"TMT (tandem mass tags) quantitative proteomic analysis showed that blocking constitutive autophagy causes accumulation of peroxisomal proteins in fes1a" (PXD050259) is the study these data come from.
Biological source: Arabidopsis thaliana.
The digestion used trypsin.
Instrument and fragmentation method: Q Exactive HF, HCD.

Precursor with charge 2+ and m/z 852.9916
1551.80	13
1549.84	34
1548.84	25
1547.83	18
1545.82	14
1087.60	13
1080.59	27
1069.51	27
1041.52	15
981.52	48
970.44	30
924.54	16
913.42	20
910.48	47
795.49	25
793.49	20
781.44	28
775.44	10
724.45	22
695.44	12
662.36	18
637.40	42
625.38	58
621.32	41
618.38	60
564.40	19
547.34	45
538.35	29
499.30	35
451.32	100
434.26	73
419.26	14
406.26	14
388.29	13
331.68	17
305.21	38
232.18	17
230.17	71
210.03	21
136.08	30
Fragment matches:
m/z 136.08: imm Y
m/z 305.21: tag ion
m/z 406.26: a1
m/z 434.26: b1
m/z 451.32: y1
m/z 538.35: y2
m/z 547.34: b2
m/z 618.38: b3
m/z 625.38: y3
m/z 724.45: y4
m/z 781.44: b4
m/z 795.49: y5
m/z 910.48: b5
m/z 924.54: y6
m/z 981.52: b6
m/z 1080.59: b7
m/z 1087.60: y7
Peptide matches:
#1 [TMTpro]-ELAYEAVSSK[TMTpro]	very high, 99%
Chemical formula: C64[13C]14H127N13[15N]4O24; Calculated monoisotopic mass: 1703.9591 Da; Mass error: +5.6 ppm; Matched intensity: 55%; Cleavages seen: 9 of 9; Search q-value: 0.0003
Likely interfering peptide: [TMTpro]-NSDYEGVWK[TMTpro] [z=2] - b3 621.32, y2 637.40, y4 793.49, b5 913.42, b6 970.44, b7 1069.51